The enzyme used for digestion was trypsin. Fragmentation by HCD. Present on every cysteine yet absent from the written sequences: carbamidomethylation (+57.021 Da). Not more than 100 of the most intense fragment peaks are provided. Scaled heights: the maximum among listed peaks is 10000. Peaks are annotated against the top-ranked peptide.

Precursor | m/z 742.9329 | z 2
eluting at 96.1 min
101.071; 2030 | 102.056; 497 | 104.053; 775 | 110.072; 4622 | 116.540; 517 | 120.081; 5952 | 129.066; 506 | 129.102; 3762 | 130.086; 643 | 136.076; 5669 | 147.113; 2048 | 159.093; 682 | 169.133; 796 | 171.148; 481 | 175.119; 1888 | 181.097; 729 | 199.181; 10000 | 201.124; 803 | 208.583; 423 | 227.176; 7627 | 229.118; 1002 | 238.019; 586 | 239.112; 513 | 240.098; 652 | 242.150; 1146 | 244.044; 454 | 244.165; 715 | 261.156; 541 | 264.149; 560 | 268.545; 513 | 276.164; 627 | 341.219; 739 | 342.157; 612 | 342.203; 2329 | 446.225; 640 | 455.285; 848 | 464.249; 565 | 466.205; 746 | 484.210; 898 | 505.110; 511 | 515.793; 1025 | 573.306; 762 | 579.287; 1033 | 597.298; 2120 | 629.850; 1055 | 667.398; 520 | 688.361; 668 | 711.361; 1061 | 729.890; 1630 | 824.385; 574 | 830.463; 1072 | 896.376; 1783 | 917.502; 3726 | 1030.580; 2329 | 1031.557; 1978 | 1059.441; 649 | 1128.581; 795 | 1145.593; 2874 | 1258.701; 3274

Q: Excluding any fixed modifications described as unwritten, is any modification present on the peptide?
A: None.

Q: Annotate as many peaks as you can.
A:
ion	m/z
imm. H	110.072
y1-H2O	129.102
y1-NH3	130.086
imm. Y	136.076
y1	147.113
a2	199.181
internal LS	201.124
b2	227.176
internal LD	229.118
internal LLD	342.203
b4	455.285
y8²⁺	515.793
y9²⁺	573.306
y10²⁺	629.850
y5	667.398
y6	830.463
y7	917.502
y8	1030.580
y9-NH3	1128.581
y9	1145.593
y10	1258.701

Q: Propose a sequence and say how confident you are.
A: ILLDLSYNHLRK [almost certain, 99%]

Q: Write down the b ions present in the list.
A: b2 and b4.

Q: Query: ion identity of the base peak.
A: m/z 199.181 is assigned as a2, that is, the first 2 residues (IL), charge 1+, minus CO.

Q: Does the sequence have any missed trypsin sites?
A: 1, namely after R11.

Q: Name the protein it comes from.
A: Fibromodulin (FMOD, Q06828, Homo sapiens), residues 226 to 237.